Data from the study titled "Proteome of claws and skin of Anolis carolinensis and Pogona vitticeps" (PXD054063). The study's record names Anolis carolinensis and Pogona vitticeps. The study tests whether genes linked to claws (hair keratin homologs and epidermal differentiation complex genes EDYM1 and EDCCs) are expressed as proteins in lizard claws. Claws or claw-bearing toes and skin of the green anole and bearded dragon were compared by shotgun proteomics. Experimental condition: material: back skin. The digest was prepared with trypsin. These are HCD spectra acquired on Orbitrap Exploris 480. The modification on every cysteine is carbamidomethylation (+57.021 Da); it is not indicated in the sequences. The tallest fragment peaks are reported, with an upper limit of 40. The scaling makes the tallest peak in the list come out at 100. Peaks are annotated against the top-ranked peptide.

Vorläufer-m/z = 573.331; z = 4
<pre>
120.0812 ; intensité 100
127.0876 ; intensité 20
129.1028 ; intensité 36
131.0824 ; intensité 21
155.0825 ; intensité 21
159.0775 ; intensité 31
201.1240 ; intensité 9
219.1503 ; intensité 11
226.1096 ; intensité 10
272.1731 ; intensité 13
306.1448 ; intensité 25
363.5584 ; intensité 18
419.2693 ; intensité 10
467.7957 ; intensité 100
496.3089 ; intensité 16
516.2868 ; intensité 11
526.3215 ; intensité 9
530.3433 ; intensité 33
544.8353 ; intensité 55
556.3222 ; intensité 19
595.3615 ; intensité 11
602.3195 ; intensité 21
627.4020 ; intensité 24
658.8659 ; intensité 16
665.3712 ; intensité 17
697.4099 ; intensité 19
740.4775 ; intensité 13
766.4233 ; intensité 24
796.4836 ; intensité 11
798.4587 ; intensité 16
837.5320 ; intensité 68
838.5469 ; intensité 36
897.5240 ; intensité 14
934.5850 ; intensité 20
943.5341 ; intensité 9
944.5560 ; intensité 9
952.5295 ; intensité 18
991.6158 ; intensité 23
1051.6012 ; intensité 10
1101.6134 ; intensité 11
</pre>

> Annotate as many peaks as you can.
272.1731 is y2 | 627.4020 is y5 | 740.4775 is y6 | 837.5320 is y7 | 419.2693 is y7++ | 934.5850 is y8 | 467.7957 is y8++ | 991.6158 is y9 | 496.3089 is y9++ | 544.8353 is y10++ | 363.5584 is y10+++ | 595.3615 is y11++ | 159.0775 is b2 | 306.1448 is b3 | 1101.6134 is b10 | 131.0824 is a2 | 127.0876 is internal PG-CO | 155.0825 is internal PG | 120.0812 is imm. F

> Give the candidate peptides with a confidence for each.
TGFVNVRVLDTPGPPINLKPR
Assignment confidence: fairly high, 90%
Other possibilities: none found